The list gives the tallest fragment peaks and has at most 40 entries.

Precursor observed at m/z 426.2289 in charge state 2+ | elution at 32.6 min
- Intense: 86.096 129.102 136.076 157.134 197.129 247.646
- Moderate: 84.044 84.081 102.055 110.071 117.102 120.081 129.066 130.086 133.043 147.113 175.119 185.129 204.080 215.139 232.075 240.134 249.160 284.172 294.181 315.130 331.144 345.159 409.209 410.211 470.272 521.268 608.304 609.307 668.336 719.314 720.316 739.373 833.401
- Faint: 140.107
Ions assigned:
147.113	y1 +K
129.102	y1-H2O
130.086	y1-NH3
249.160	a2
84.044	Imm-E-H2O
84.081	Imm-K-NH3
86.096	Imm-L/I
102.055	Imm-E
136.076	Imm-Y
Shortlist:
1) YLEAVEK: toss-up, 60%

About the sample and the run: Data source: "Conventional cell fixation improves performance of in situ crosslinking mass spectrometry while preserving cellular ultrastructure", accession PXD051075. The study's record names Escherichia coli and Homo sapiens. Proteins were subjected to digestion with trypsin. Fragmentation by HCD; spectra measured on Orbitrap Eclipse.